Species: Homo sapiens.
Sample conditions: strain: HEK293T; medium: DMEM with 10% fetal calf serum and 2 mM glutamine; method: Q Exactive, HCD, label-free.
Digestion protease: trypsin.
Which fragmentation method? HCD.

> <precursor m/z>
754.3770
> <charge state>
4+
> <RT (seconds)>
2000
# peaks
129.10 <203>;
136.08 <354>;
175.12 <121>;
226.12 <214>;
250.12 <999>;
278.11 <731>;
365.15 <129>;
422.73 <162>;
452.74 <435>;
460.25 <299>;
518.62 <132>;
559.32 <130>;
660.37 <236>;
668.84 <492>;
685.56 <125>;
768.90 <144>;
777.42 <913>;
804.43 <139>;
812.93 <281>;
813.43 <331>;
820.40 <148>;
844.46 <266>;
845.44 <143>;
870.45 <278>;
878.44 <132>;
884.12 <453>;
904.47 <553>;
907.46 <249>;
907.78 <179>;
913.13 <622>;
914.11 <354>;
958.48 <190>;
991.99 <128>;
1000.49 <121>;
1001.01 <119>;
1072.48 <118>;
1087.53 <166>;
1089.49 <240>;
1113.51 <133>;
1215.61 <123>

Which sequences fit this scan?
NYSPRPESGTVSDAPQLKENPSTVGVER
Est. probability: 99%

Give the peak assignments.
250.12 -> a2 | 777.42 -> y14(2+) | 278.11 -> b2 | 913.13 -> y26(3+) | 884.12 -> y25(3+) | 136.08 -> Imm-Y | 813.43 -> y15(2+) M+1 | 460.25 -> y4 | 812.93 -> y15(2+) | 870.45 -> y16(2+) | 844.46 -> y8 | 1089.49 -> b10 | 660.37 -> y6 | 226.12 -> int PQ | 958.48 -> y9 | 1087.53 -> y10 | 422.73 -> y8(2+) | 768.90 -> y14-NH3(2+) | 804.43 -> y15-NH3(2+) | 518.62 -> y14(3+) | 559.32 -> y5 | 365.15 -> b3 | 175.12 -> y1

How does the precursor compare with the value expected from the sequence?
The m/z calculates to 754.3758, so the error is +1.6 ppm.

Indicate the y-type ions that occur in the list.
y1, y4, y5, y6, y8, y9, y10, y14, y15, y16, y25 and y26.